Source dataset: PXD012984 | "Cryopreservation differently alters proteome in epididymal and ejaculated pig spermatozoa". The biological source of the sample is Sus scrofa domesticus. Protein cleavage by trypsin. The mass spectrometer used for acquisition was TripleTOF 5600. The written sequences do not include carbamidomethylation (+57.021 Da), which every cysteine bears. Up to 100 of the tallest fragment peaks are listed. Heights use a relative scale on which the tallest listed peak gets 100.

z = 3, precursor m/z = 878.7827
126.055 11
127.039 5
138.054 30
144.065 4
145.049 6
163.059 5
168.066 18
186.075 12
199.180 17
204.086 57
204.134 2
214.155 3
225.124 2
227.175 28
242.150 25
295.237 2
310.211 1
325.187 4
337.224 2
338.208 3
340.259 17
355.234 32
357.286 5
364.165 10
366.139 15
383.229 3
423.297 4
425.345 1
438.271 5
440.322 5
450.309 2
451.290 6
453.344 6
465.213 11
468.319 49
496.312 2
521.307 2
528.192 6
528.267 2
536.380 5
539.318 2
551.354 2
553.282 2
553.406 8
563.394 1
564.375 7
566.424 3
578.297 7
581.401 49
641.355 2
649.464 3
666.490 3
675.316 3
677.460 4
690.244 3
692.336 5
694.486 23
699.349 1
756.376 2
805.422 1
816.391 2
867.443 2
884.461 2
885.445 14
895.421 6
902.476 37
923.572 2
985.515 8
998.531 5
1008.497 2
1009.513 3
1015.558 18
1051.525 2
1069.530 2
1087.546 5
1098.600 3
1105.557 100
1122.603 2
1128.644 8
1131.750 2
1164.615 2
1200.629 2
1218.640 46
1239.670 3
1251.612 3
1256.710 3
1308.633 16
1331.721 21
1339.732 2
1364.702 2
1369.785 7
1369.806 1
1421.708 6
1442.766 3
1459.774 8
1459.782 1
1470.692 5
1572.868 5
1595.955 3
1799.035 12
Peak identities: 138.054 HexNAc fragment | 144.065 HexNAc fragment | 168.066 HexNAc-2H2O | 186.075 HexNAc-H2O | 199.180 a2 | 204.086 HexNAc | 204.134 y2 | 214.155 internal LQ-CO | 227.175 b2 | 242.150 internal LQ | 325.187 internal PLN | 340.259 b3 | 355.234 internal ILQ | 364.165 y3 | 366.139 HexHexNAc | 438.271 internal LPLN | 440.322 a4 | 450.309 b4-H2O | 451.290 b4-NH3 | 465.213 y4 | 468.319 b4 | 528.192 Hex2HexNAc | 539.318 internal PLNLT | 553.406 a5 | 563.394 b5-H2O | 564.375 b5-NH3 | 578.297 y5 | 581.401 b5 | 666.490 a6 | 675.316 y6-NH3 | 677.460 b6-NH3 | 692.336 y6 | 694.486 b6 | 699.349 internal PLNLTC | 805.422 y7 | 884.461 y8-H2O | 885.445 y8-NH3 | 902.476 y8 | 998.531 y9-NH3 | 1015.558 y9 | 1128.644 y10 | 1131.750 b10 | 1239.670 y11-NH3 | 1256.710 y11 | 1369.785 y12 | 1595.955 Y0 | 1799.035 Y1
Shortlist: {"IILQILPLNLTCGK carrying about 1038 Da of N-glycan of unsettled composition": "90%"}
Observed mass: 2633.326 Da